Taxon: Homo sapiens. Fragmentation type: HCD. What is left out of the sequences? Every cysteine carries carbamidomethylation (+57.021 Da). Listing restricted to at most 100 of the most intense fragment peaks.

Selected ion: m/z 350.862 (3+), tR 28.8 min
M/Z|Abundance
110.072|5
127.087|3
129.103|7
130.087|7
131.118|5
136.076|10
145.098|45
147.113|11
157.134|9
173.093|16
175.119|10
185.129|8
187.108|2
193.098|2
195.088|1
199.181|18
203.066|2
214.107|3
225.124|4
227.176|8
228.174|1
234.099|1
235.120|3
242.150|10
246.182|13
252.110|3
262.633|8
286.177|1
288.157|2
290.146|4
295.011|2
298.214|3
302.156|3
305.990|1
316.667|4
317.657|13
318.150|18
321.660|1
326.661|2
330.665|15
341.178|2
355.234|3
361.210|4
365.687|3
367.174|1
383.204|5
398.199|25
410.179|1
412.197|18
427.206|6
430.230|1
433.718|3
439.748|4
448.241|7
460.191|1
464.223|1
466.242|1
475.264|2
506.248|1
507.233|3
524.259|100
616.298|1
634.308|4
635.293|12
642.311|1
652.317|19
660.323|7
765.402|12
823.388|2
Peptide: TALLQPHDR
Estimated probability: 0.99
PTMs: none
Elemental formula: C45H75N15O14
Calculated monoisotopic mass: 1049.5618 Da
Backbone bonds with an ion: 8 of 8
Observed mass: 1049.564 Da
Fragment assignments: 110.072 is Imm-H, 145.098 is a2, 157.134 is AL-CO internal, 173.093 is b2, 175.119 is y1, 185.129 is AL internal, 199.181 is LL-CO internal, 214.107 is y3++, 227.176 is LL internal, 235.120 is PH internal, 242.150 is LQ internal, 262.633 is y4++, 286.177 is b3, 290.146 is y2, 298.214 is ALL internal, 317.657 is y5-H2O++, 318.150 is y5-NH3++, 326.661 is y5++, 355.234 is LLQ internal, 383.204 is y6++, 410.179 is y3-NH3, 427.206 is y3, 439.748 is y7++, 475.264 is y8++, 506.248 is y4-H2O, 507.233 is y4-NH3, 524.259 is y4, 634.308 is y5-H2O, 635.293 is y5-NH3, 652.317 is y5, 765.402 is y6